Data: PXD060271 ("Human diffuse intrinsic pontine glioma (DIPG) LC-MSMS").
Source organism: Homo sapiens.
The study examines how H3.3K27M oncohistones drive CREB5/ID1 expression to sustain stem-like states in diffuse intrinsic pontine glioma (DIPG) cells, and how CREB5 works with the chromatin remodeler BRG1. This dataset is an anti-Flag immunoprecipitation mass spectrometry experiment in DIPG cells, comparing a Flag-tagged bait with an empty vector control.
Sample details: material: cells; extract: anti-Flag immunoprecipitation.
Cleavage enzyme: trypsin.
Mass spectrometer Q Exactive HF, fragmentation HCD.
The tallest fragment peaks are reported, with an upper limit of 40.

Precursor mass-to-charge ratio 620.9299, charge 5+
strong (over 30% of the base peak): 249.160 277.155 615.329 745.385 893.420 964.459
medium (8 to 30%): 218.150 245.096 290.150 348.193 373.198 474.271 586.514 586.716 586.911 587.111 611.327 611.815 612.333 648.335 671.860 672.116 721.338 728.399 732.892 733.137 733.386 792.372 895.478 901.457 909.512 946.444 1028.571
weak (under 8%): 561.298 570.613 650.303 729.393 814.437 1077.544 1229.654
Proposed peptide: ATPM[Oxidation]PSRPSTTPFIDKKPTSAKPSSTTPR - 0.60
What each peak is: 373.20 [y7++]; 474.27 [y4]; 561.30 [y5]; 586.51 [y27^5]; 586.72 [y27^5 iso1]; 615.33 [y12++]; 648.34 [y6]; 745.39 [y7]; 895.48 [y25+++]; 1229.65 [y12]